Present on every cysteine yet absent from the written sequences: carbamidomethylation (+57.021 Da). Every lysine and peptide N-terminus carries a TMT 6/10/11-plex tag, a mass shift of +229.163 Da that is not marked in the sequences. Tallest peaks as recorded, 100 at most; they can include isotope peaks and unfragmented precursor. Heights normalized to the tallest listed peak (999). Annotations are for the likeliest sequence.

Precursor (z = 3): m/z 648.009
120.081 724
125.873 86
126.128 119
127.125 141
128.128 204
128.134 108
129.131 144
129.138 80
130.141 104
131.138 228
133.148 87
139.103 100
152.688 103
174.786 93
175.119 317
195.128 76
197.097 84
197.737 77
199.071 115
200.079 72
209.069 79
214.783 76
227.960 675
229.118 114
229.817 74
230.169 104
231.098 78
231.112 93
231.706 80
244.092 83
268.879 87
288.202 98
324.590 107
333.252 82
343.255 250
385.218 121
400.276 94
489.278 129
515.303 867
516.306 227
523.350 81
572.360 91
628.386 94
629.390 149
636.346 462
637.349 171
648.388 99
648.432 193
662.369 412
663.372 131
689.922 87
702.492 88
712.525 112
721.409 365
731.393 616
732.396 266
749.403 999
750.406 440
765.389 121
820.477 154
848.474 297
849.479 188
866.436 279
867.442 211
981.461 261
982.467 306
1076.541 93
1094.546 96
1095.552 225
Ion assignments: 120.081 -> Imm-F; 126.128 -> tag reporter; 127.125 -> tag reporter; 128.128 -> tag reporter; 128.134 -> tag reporter; 129.131 -> tag reporter; 129.138 -> tag reporter; 130.141 -> tag reporter; 131.138 -> tag reporter; 175.119 -> y1; 229.118 -> ID internal; 230.169 -> tag ion; 231.098 -> TE internal; 288.202 -> y2; 343.255 -> b1; 385.218 -> y3-NH3; 400.276 -> b2; 489.278 -> y4; 515.303 -> b3; 516.306 -> b3 isotope; 636.346 -> y5; 637.349 -> y5 isotope; 662.369 -> b4; 663.372 -> b4 isotope; 721.409 -> a5; 731.393 -> b5-H2O; 732.396 -> b5-H2O isotope; 749.403 -> b5; 750.406 -> b5 isotope; 765.389 -> y6; 820.477 -> a6; 848.474 -> b6; 849.479 -> b6 isotope; 866.436 -> y7; 867.442 -> y7 isotope; 981.461 -> y8; 982.467 -> y8 isotope; 1076.541 -> y9-H2O; 1094.546 -> y9
Sequence: LGDFSVIDTEFSNIR
Est. probability: 99%
Chemical formula: C84[13C]4H137N20[15N]O28; Neutral mass: 1941.005 Da; Residues whose order the peaks leave open: S12-N13

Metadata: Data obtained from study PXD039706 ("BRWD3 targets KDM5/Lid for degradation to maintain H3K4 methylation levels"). Biological source: Drosophila melanogaster. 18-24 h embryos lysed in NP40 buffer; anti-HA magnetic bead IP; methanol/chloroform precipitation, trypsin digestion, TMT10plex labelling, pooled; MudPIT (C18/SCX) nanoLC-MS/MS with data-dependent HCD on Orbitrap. Experimental condition: material: embryos; time: 18-24 h after egg laying; extract: anti-HA immunoprecipitation; mixed conditions: BRWD3-HA IP and Oregon-R control IP, 3 replicates each. The digesting enzyme was trypsin. These are HCD spectra acquired on Orbitrap Fusion.